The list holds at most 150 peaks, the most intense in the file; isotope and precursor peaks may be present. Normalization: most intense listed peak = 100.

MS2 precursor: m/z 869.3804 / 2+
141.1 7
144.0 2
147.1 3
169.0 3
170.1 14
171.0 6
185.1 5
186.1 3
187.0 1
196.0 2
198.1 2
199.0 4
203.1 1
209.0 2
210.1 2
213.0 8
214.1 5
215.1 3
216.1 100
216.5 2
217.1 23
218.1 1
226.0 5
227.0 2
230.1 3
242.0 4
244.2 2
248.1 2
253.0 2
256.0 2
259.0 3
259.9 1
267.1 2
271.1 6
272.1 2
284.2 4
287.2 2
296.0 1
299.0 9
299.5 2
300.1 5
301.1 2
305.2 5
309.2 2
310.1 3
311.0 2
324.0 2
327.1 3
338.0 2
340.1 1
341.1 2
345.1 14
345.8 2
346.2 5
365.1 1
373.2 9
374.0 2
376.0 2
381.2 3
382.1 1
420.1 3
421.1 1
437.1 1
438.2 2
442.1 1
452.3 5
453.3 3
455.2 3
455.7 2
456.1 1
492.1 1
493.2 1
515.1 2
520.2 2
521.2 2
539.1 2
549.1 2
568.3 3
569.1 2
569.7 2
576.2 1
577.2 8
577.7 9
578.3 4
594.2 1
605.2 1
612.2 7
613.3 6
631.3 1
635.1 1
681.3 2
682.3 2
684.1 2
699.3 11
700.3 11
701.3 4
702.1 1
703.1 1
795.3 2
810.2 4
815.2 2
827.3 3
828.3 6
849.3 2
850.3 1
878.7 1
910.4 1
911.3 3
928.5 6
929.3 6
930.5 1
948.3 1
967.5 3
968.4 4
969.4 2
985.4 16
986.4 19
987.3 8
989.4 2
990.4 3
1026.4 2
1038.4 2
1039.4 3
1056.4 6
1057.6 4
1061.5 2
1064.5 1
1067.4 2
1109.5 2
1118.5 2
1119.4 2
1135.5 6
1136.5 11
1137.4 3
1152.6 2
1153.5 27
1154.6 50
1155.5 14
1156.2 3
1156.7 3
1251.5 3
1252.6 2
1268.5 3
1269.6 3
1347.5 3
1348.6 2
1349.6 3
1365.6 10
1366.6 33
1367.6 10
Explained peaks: 147.1: y1+, 305.2: y3+, 612.2: y5+, 699.3: y6+, 827.3: y7+, 928.5: y8+, 985.4: y9+, 1056.4: y10+, 1153.5: y11+, 577.7: y11++, 1365.6: y13+, 373.2: b2+, 230.1: y2-H2O+, 287.2: y3-H2O+, 681.3: y6-H2O+, 967.5: y9-H2O+, 968.4: y9-NH3+, 1135.5: y11-H2O+, 1136.5: y11-NH3+, 1347.5: y13-H2O+, 216.1: a1+, 345.1: a2+, 374.0: b2+ iso1, 969.4: y9-NH3+ iso1, 1057.6: y10+ iso1, 1137.4: y11-NH3+ iso1
Hits:
- [+57.0215]-WEPDPAGTQSC[+57.0215]FGTK: 80%
- WE[+57.0215]PDPAGTQSC[+57.0215]FGTK: 5%
Too few site-determining ions to place the modification firmly.
Observed mass: 1736.746 Da

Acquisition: Digested with trypsin. Frag. method: HCD. Fragment m/z values are accurate only to about 0.5.